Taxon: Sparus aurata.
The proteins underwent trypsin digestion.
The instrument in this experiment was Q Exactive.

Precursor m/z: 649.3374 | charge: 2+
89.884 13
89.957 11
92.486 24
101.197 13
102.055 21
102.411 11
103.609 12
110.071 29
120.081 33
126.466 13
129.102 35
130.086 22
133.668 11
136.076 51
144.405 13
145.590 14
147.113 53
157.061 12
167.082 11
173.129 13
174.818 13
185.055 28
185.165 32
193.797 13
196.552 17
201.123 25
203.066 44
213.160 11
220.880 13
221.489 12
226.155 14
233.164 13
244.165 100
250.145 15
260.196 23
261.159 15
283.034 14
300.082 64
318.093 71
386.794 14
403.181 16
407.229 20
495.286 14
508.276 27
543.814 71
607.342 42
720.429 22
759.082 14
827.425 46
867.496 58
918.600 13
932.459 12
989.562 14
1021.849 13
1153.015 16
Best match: DSDIFLVTYPK
Conf.: confident, 99%
Other contenders: n/a
Chemical formula: C61H92N12O19; Theoretical neutral mass: 1296.6602 Da; Precursor error: +0.1 ppm; Explained intensity: 58%; Bonds covered: 9 of 10; Source protein: Sulfotransferase (LOC115575714, A0A671Z0T4)
Identified fragments:
- 120.081: Imm-F
- 129.102: y1-H2O
- 130.086: y1-NH3
- 136.076: Imm-Y
- 147.113: y1
- 173.129: int. VT-CO
- 185.055: b2-H2O
- 185.165: int. LV-CO
- 201.123: int. VT
- 203.066: b2
- 213.160: int. LV
- 226.155: y2-H2O
- 233.164: int. IF-CO
- 244.165: y2
- 261.159: int. IF
- 300.082: b3-H2O
- 318.093: b3
- 407.229: y3
- 508.276: y4
- 607.342: y5
- 720.429: y6
- 867.496: y7